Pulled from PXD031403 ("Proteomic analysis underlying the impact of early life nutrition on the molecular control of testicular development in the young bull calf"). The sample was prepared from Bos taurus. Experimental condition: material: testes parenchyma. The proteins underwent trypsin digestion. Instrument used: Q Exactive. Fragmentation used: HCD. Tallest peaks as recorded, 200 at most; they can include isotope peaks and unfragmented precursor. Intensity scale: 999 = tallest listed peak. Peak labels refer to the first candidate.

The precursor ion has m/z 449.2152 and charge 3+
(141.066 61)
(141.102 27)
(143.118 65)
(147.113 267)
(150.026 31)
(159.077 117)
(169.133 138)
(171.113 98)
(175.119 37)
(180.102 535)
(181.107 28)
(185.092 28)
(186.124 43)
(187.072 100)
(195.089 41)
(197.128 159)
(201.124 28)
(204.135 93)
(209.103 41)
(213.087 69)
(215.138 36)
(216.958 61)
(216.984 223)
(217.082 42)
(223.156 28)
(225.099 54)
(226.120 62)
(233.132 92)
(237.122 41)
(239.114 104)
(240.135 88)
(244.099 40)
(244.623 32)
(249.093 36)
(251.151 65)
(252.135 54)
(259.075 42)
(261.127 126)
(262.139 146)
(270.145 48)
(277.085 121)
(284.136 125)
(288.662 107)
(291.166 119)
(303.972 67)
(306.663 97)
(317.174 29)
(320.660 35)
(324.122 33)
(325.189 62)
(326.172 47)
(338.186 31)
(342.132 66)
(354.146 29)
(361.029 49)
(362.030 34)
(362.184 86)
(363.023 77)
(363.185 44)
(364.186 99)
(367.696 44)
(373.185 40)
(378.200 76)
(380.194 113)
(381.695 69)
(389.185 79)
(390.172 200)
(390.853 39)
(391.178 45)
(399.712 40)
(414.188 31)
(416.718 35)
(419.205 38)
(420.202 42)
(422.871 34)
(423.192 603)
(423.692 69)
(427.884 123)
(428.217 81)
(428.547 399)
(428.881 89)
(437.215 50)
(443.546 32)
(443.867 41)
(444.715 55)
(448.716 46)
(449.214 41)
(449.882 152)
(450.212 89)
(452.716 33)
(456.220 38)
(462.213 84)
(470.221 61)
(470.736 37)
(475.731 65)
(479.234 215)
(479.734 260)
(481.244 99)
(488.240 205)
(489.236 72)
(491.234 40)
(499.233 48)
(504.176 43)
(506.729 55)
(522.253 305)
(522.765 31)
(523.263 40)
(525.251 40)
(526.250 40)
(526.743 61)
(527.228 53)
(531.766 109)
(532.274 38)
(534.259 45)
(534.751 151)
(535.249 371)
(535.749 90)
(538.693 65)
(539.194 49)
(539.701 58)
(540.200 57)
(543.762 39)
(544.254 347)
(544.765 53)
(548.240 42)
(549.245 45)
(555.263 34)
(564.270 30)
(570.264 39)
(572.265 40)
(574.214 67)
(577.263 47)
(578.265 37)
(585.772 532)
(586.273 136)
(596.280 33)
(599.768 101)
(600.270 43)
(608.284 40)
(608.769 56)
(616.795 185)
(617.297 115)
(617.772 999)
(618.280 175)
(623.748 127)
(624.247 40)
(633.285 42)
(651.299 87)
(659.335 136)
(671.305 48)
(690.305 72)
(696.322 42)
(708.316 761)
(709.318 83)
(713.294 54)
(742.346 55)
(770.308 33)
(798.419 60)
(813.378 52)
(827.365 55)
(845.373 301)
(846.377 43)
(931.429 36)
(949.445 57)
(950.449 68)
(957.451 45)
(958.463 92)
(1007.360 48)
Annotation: 147.113 is y1, 262.139 is y2, 488.240 is y4, 244.623 is y4 2+, 373.185 is y6 2+, 957.451 is y8, 479.234 is y8 2+, 261.127 is b2, 389.185 is b3, 470.221 is y4-H2O, 364.186 is y6-H2O 2+, 534.259 is y9-H2O 2+, 534.751 is y9-NH3 2+, 197.128 is b2-CH4SO, 325.189 is b3-CH4SO, 233.132 is a2, 427.884 is p-CH4SO 3+, 443.546 is p-NH3 3+, 449.214 is p 3+, 428.217 is p-CH4SO 3+ 13C, 479.734 is y8 2+ 13C
Rank 1: M[+15.9949]LQPDEKPEDK
Reliability: strong
Calculated monoisotopic mass: 1344.6231 Da
Error: +0.5 ppm
Explained intensity: 15%
Backbone bonds with an ion: 6 of 10
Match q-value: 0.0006
From protein: NAD(P)(+)--arginine ADP-ribosyltransferase (ART3, A0AAF6DM57)
Protein positions: 361-371
Taxon: Bos taurus
Observed mass: 1344.624 Da
Apparently also in the isolation window: LM[+15.9949]ELHGEGSSSGK, charge 3, m/z 449.88; its peaks: 204.135 is y2, 291.166 is y3, 378.200 is y4, 390.172 is b3, 522.253 is y6, 651.299 is y7, 708.316 is y8, 845.373 is y9, 958.463 is y10